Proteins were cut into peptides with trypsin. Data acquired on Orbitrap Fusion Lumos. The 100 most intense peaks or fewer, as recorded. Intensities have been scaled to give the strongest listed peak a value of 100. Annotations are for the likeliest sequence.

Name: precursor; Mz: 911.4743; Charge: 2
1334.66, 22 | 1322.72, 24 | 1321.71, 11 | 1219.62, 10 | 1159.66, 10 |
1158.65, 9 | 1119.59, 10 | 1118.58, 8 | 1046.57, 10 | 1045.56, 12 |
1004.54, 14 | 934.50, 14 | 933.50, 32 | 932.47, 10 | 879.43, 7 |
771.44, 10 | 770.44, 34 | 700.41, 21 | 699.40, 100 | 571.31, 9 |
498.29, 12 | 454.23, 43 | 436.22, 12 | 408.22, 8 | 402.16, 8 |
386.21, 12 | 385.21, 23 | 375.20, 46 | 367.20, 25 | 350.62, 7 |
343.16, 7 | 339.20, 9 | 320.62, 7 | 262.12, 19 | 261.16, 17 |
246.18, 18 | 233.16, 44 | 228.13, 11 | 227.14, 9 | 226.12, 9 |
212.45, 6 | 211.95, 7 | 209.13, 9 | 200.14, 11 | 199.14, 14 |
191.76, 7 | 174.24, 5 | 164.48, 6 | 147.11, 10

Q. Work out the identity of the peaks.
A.
699.40  y7+
375.20  b3+
233.16  a2+
454.23  internal-PGALD
770.44  y8+
933.50  y9+
1334.66  y13+
700.41  y7+ isotope
262.12  internal-FN
246.18  y2+
261.16  b2+
934.50  y9+ isotope
1004.54  y10+
200.14  internal-NL-CO
228.13  internal-NL
147.11  y1+
771.44  y8+ isotope
1219.62  y12+
1119.59  y11+ isotope
226.12  internal-APG
339.20  internal-PGAL
1118.58  y11+
402.16  internal-DTNA
343.16  internal-NLD

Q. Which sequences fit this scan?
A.
1. IFNLDTNAYAPGALDVK - 99%

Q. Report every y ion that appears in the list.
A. y1, y2, y7, y8, y9, y10, y11, y12 and y13.

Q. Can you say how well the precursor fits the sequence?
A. We calculate m/z 911.4727, so the error is +1.7 ppm.

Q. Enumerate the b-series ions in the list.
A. b2 and b3.

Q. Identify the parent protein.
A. Alkylhydroperoxidase like protein, AhpD family (Fjoh_0284, A5FNA7), residues 30 to 46.